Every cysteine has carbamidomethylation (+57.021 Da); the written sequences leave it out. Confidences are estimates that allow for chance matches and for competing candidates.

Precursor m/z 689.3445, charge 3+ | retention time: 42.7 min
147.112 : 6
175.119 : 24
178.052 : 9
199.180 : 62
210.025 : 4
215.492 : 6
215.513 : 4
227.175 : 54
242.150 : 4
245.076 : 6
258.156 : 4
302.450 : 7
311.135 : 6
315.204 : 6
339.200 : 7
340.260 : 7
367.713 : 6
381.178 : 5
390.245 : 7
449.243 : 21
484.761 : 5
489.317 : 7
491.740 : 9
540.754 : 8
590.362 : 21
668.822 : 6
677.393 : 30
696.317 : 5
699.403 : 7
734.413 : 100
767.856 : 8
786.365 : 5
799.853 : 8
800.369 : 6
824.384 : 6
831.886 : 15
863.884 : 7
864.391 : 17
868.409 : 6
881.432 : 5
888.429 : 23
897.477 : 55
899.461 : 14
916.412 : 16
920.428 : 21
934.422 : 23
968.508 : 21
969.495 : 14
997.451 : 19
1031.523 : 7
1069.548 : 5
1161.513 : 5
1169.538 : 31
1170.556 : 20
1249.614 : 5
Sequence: unassigned
Observed mass: 2065.012 Da

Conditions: Species sampled: Homo sapiens. Plasma proteomics of biologic-naive axial spondyloarthritis patients before and during treatment with the TNF inhibitor adalimumab, sampled at baseline, day 3-5, week 2 and week 14. Patients were classified as responders or non-responders by ASAS20 at week 14 to find markers of treatment effect and response. The sample: material: depleted plasma; time: baseline; treatment: none (pre-treatment); clinical group: axial spondyloarthritis, non-responder. Proteins were digested with trypsin. Mass spectrometer: Q Exactive HF.